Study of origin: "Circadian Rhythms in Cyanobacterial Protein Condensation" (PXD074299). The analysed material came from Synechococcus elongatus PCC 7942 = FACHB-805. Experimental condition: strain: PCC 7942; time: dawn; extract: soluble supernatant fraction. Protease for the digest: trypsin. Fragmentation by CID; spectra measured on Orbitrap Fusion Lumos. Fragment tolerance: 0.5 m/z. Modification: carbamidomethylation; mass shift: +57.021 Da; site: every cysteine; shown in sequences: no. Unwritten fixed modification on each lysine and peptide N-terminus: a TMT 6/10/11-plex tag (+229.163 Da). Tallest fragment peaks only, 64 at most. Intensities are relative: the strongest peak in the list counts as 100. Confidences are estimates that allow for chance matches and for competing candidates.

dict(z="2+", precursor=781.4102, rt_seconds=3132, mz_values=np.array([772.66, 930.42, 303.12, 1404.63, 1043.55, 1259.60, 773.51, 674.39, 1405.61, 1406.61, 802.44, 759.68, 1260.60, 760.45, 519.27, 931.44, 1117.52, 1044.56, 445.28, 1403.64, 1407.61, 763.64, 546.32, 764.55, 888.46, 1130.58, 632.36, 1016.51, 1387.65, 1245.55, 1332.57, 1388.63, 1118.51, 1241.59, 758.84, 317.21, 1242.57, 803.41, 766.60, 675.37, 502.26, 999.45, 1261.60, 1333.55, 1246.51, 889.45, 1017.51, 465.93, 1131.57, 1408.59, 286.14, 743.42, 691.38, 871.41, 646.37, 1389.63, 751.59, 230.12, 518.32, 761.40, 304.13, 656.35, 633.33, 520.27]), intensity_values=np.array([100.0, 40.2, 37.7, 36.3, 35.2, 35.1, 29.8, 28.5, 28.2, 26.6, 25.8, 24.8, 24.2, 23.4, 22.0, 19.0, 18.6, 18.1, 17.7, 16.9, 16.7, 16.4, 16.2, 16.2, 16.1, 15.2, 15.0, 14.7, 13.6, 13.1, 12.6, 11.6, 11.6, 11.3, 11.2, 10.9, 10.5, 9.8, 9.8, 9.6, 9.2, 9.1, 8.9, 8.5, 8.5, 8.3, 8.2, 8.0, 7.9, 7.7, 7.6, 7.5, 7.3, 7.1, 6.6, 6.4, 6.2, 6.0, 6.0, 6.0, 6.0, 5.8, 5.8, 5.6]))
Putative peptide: SQTQQQLSEQR (very high)
Modifications: only the fixed ones
Formula: C60[13C]4H109N20[15N]O24
Calculated monoisotopic mass: 1560.8059 Da
Share of listed intensity explained: 70%
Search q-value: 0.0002
Protein match: Uncharacterized protein (Synpcc7942_2006, Q31LN3)
Position in protein: 159-169
Species: Synechococcus elongatus
Measured neutral mass: 1560.806 Da
Stretches of unproven order: none
Matched peaks:
286.14	y2-NH3
303.12	y2
317.21	b1
445.28	b2
502.26	y4-NH3
518.32	a3
519.27	y4
520.27	y4 13C
546.32	b3
632.36	y5
633.33	y5 13C
646.37	a4
656.35	b4-H2O
674.39	b4
675.37	b4 13C
743.42	y6-NH3
760.45	y6
761.40	y6 13C
772.66	precursor-H2O(2+)
802.44	b5
803.41	b5 13C
871.41	y7-NH3
888.46	y7
889.45	y7 13C
930.42	b6
931.44	b6 13C
999.45	y8-NH3
1016.51	y8
1017.51	y8 13C
1043.55	b7
1044.56	b7 13C
1117.52	y9
1118.51	y9 13C
1130.58	b8
1131.57	b8 13C
1241.59	b9-H2O
1242.57	b9-H2O 13C
1245.55	y10
1246.51	y10 13C
1259.60	b9
1260.60	b9 13C
1387.65	b10
1388.63	b10 13C